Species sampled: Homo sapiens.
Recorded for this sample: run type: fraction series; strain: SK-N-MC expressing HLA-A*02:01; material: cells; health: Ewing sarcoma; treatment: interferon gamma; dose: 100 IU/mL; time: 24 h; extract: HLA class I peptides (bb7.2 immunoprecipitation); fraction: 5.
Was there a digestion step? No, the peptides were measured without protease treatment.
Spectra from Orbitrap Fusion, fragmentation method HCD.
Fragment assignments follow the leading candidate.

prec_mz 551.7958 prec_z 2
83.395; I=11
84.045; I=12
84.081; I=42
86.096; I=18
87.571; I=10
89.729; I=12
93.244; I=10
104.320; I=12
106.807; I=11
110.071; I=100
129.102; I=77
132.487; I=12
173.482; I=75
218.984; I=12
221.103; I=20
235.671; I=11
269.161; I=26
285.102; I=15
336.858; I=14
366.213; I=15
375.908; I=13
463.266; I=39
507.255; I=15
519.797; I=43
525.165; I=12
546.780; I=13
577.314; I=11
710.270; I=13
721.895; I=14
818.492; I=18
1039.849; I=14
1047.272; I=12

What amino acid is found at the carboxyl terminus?
Residue: leucine or isoleucine (L/I).

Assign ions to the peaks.
269.16: y2+, 366.21: y3+, 463.27: y4+, 577.31: y5+, 818.49: y7+, 285.10: b2+, 221.10: b2-CH4SO+, 519.80: p-CH4SO++, 84.08: K-NH3 immonium, 86.10: L/I immonium, 110.07: H immonium

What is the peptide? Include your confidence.
  HM(+15.99)IKNPPHL, 0.99